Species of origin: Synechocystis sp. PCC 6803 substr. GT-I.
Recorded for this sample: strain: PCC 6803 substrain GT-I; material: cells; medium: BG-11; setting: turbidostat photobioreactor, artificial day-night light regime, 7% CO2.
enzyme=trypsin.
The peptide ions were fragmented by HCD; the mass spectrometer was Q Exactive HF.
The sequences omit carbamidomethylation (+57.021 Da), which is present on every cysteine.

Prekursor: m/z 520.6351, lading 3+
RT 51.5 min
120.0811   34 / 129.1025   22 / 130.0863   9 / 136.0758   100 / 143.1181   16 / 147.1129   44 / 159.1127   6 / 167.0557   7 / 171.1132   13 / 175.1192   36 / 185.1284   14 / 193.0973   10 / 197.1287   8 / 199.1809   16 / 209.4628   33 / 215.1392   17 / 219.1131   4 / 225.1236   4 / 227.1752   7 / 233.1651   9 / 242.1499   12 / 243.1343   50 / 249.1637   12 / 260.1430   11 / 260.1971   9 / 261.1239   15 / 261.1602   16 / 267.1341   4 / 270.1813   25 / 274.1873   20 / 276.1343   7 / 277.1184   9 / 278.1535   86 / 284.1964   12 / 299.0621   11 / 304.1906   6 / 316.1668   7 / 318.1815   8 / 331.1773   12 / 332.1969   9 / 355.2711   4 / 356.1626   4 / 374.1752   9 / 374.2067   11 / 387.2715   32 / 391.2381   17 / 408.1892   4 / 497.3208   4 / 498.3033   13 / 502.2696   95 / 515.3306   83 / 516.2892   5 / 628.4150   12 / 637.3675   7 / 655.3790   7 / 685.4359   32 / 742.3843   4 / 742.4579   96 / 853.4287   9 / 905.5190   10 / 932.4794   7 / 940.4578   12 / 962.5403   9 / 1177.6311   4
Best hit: VGIIGASGYGGIQLVR (99%)
Mods: none; Elemental formula: C70H118N20O20; Matched intensity: 48%; Backbone bonds with an ion: 11 of 15; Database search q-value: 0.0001; Precursor neutral mass: 1558.883 Da
Peak identities: 129.1025 is a2; 136.0758 is imm. Y; 143.1181 is internal GI-CO; 171.1132 is internal GI; 175.1192 is y1; 199.1809 is internal II-CO; 227.1752 is internal II; 242.1499 is internal IQ; 270.1813 is b3; 274.1873 is y2; 284.1964 is internal GII; 387.2715 is y3; 497.3208 is y4-H2O; 498.3033 is y4-NH3; 515.3306 is y4; 516.2892 is y10-H2O(2+); 628.4150 is y5; 637.3675 is b8-H2O; 655.3790 is b8; 685.4359 is y6; 742.4579 is y7; 905.5190 is y8; 932.4794 is b11; 962.5403 is y9; 1177.6311 is y12